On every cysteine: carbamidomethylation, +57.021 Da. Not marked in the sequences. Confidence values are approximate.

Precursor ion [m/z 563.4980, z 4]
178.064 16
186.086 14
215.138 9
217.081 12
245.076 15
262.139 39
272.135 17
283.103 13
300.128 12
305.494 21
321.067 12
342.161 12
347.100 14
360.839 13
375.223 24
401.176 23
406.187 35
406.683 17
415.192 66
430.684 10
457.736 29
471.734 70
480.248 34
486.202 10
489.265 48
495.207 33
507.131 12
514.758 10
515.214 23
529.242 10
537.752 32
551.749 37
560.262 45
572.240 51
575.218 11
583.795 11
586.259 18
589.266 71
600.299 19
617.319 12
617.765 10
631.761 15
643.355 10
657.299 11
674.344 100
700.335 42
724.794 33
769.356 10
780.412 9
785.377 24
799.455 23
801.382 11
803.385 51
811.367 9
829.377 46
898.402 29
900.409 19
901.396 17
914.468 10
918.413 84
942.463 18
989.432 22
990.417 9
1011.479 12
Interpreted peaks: 262.139 y2 +DK, 375.223 y3 +L, 489.265 y4 +N, 617.319 y5 +Q, 674.344 y6 +G, 803.385 y7 +E, 918.413 y8 +D, 990.417 y17++, 272.135 b2 +RD, 401.176 b3 +E, 515.214 b4 +N, 572.240 b5 +G, 700.335 b6 +K, 829.377 b7 +E, 415.192 b7++, 942.463 b8 +I, 471.734 b8++, 551.749 b9++ +C, 631.761 b10++ +C, 724.794 b12++ +AD, 600.299 y5-NH3, 785.377 y7-H2O, 900.409 y8-H2O, 342.161 b6-NH3++, 811.367 b7-H2O, 406.187 b7-H2O++, 406.683 b7-NH3++, 801.382 a7, 914.468 a8, 186.086 int. GQ, 217.081 int. DE-CO, 245.076 int. DE, 300.128 int. GQN, 321.067 int. CC, 347.100 int. CAD, 507.131 int. CCAD
Rank 1: RDENGKEICCADEGQNLDK [99%]
Modifications: only the fixed ones
Elemental formula: C87H143N29O37S2
Mass error: -0.5 ppm
Intensity explained: 66%
Cleavages seen: 16 of 18
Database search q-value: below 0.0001
Observed mass: 2249.963 Da
Stretches of unproven order: R1-D2, D18-K19

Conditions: The sample comes from Mytilus edulis. Recorded for this sample: material: digestive gland mitochondria; extract: phosphoprotein enrichment; treatment: hypoxia-reoxygenation (10 min anoxia, 15 min reoxygenation). Cleavage enzyme: trypsin. Instrument | Q Exactive.